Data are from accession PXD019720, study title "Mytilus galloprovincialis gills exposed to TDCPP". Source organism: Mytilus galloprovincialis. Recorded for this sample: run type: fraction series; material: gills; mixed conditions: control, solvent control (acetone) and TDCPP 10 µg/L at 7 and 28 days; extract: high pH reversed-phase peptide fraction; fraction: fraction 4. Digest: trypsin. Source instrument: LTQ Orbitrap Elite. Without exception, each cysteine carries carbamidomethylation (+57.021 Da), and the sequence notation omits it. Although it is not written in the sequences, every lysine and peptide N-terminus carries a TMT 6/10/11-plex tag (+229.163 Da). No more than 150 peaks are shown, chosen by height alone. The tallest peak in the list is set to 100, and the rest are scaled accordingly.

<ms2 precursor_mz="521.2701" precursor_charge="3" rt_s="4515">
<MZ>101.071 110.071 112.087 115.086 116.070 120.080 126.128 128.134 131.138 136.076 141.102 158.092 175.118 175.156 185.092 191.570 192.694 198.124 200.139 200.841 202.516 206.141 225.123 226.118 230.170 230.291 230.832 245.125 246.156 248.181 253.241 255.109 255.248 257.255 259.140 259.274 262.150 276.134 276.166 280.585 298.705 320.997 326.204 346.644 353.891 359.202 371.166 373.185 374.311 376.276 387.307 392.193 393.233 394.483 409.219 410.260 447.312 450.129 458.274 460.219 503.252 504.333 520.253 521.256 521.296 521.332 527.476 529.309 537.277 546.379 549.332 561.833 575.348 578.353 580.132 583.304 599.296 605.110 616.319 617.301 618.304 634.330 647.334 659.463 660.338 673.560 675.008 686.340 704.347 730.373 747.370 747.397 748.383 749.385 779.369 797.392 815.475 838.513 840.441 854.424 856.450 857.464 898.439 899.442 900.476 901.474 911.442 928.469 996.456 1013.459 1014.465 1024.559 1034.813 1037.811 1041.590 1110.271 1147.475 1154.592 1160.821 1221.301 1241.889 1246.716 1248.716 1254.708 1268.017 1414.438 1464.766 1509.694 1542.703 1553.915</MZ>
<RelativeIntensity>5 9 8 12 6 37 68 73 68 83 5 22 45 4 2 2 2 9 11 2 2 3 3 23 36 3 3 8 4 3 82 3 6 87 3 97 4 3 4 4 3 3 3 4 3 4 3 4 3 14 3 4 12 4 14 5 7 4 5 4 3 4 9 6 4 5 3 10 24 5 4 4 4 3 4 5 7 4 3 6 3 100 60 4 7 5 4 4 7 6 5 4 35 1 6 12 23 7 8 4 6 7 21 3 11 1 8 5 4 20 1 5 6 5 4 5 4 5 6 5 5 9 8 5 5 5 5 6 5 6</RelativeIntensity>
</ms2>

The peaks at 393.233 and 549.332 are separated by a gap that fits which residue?
The interval measures 156.099 and matches arginine (R), residue mass 156.101.

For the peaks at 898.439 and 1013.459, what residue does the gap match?
Subtraction gives 115.020, which matches the residue mass of aspartate (D) (115.027).

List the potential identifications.
YRDTYPQFSR
Reliability: almost certain, 99%

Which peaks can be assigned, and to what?
y_1 (175.118), y_2 (262.150), y_3 (409.219), y_4 (537.277), y_5 (634.330), y_6 (797.392), y_7 (898.439), y_8 (1013.459), b_1 (393.233), b_2 (549.332), b_5 (928.469), y_1-17 (158.092), y_2-17 (245.125), y_3-17 (392.193), y_5-18 (616.319), y_5-17 (617.301), b_3-17 (647.334), b_4-18 (747.397), b_4-17 (748.383), b_5-17 (911.442), a_5 (900.476), int(PQ-28) (198.124), int(PQ) (226.118), int(QF) (276.134), int(RDT) (373.185), int(PQFS) (460.219), Imm-Q (101.071), Imm-R-17 (112.087), Imm-F (120.080), Imm-Y (136.076), whole tag (230.170), reporter ion (126.128), reporter ion (128.134), reporter ion (131.138), y_5-17+i (618.304), b_4-17+i (749.385), y_7+i (899.442), a_5+i (901.474), y_8+i (1014.465)

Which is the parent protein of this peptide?
TEPP protein (MGAL_10B057165, A0A8B6EWV8), residues 189 to 198; number of other genes with the same peptide: 1.

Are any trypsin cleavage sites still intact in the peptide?
The count is 1, after R2.

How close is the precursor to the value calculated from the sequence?
The calculated value is m/z 521.2702, and the resulting error is -0.2 ppm.

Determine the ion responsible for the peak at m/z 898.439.
m/z 898.439 represents y_7, namely the last 7 residues (TYPQFSR), charge 1+.